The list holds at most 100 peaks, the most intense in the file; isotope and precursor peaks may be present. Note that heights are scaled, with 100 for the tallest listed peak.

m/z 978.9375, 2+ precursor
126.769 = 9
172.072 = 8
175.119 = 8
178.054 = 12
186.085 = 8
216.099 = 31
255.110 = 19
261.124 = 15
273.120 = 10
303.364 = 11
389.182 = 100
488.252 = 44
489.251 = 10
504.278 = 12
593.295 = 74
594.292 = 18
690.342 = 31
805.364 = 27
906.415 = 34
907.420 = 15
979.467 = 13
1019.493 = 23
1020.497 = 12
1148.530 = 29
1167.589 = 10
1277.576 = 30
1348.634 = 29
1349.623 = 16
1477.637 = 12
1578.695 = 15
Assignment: TNYTEAEELTN[+0.9840]GELSER
Estimated confidence: secure
Modifications: deamidation on N11; Molecular formula: C80H125N21O36; Calculated monoisotopic mass: 1955.8596 Da; Mass error: +0.4 ppm; Share of listed intensity explained: 45%; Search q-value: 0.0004; Observed mass: 1955.860 Da; Residues whose order the peaks leave open: T1-N2, G12-E13, L14-E16
Peak identities:
ion	m/z
y1	175.12
b2	216.10
y4	504.28
y6	690.34
y7	805.36
y8	906.42
y8 isotope	907.42
y9	1019.49
y9 isotope	1020.50
y10	1148.53
y11	1277.58
y12	1348.63
y13	1477.64
y14	1578.70

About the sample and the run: The enzyme used for digestion was trypsin. Tandem mass spectra were obtained on Q Exactive by means of HCD fragmentation.